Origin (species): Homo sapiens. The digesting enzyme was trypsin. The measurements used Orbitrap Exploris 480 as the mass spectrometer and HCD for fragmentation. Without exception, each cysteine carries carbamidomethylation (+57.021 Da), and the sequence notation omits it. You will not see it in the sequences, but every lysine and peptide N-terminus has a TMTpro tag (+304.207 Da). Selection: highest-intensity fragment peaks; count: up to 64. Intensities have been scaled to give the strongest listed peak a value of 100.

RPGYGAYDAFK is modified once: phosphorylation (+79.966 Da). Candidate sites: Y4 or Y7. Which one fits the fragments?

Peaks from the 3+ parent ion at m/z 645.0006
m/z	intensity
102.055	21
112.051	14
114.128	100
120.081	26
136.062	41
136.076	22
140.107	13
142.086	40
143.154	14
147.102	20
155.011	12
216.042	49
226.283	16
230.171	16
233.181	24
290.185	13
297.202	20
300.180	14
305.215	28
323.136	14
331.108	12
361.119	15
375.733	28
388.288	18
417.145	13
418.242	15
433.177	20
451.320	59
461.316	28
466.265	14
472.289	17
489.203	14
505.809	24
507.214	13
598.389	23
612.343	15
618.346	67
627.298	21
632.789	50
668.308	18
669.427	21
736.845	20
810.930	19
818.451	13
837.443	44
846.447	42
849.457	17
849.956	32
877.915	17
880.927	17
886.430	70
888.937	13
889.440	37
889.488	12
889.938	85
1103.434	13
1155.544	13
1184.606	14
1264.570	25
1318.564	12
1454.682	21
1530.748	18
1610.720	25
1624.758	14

Site = Y7; peptide = RPGYGAY(ph)DAFK. Fits Y7, not Y4: b5²⁺ at 418.242 and y7 at 1155.544.

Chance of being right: 99%
Interpreted peaks: y1 451.32; b8²⁺ 632.79; imm(Y(ph)) 216.04; intact tag 305.22; b1 461.32; imm(F) 120.08; b8 1264.57; y2 598.39; imm(Y) 136.08; y10-H2O 1454.68; y3 669.43; y10²⁺ 736.85; b9²⁺ 668.31; p-H3PO4³⁺ 612.34; b5²⁺ 418.24; y7 1155.54; b5-NH3 818.45; b6-NH3 889.49